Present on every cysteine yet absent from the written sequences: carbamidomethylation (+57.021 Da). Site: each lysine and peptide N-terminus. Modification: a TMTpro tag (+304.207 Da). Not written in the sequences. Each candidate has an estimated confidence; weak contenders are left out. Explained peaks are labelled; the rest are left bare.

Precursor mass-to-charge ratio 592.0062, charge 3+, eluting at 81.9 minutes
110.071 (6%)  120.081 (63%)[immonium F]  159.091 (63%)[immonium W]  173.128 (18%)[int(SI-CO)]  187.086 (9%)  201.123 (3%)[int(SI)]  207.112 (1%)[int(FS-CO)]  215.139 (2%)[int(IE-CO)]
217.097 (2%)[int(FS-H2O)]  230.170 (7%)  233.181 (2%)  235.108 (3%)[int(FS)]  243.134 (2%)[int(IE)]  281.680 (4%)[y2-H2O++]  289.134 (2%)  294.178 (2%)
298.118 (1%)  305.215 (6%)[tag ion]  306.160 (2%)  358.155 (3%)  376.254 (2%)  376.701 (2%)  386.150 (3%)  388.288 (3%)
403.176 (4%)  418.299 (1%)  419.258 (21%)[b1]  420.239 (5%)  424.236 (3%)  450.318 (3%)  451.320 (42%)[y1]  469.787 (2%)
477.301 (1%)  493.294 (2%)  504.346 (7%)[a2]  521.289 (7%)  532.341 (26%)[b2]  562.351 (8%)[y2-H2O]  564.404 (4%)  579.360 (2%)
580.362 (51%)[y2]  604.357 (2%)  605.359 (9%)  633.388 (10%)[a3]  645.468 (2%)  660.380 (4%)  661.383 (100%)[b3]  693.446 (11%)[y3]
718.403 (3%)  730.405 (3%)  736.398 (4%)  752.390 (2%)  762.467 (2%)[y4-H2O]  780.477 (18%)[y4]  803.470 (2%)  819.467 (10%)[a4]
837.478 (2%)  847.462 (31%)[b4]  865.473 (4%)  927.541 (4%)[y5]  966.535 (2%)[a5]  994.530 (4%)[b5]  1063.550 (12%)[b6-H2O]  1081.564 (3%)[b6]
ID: NIEWFSIEK
Confidence: confident, 99%
Other possibilities: none in contention
Molecular formula: C71[13C]14H130N14[15N]4O22
Calculated monoisotopic mass: 1772.9958 Da
Matched intensity: 82%
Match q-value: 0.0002
Organism: Homo sapiens
Observed mass: 1772.997 Da
Stretches of unproven order: none

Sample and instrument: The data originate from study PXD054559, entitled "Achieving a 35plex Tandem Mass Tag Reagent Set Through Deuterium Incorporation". The sample was obtained from Homo sapiens. Sample conditions: material: cells. The peptides result from digestion with trypsin. The fragments were produced by HCD.